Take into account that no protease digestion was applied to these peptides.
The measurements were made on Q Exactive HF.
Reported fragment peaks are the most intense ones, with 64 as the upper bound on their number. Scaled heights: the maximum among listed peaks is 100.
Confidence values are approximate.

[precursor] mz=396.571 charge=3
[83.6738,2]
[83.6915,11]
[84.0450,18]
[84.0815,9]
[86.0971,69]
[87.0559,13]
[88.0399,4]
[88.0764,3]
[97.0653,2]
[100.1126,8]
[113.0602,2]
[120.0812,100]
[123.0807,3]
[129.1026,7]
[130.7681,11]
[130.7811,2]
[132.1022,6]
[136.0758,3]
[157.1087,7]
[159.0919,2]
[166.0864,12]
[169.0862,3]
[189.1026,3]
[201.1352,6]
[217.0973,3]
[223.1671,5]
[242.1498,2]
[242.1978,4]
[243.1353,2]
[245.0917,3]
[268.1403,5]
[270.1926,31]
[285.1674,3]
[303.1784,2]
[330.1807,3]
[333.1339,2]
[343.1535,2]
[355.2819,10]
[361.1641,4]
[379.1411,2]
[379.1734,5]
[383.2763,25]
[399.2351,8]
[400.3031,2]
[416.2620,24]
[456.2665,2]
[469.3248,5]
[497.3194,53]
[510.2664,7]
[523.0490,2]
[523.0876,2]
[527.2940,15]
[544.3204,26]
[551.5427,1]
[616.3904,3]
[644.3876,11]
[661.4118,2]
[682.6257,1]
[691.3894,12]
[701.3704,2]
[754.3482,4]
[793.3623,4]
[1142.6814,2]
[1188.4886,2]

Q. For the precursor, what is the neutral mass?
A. 1186.691 Da, obtained as 3 × (m/z − 1.00728).

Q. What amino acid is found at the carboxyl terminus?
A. That is leucine or isoleucine (L/I).

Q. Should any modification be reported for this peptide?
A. No modifications to list.

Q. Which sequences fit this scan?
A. RLLNFQRQL, 0.99

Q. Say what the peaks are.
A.
m/z 132.1022: y1
m/z 416.2620: y3
m/z 544.3204: y4
m/z 691.3894: y5
m/z 270.1926: b2
m/z 383.2763: b3
m/z 497.3194: b4
m/z 644.3876: b5
m/z 242.1498: y2-H2O
m/z 243.1353: y2-NH3
m/z 399.2351: y3-NH3
m/z 527.2940: y4-NH3
m/z 456.2665: b7-NH3^2
m/z 242.1978: a2
m/z 355.2819: a3
m/z 469.3248: a4
m/z 616.3904: a5
m/z 285.1674: QR internal
m/z 84.0450: Imm-Q-NH3
m/z 86.0971: Imm-L/I
m/z 87.0559: Imm-N
m/z 120.0812: Imm-F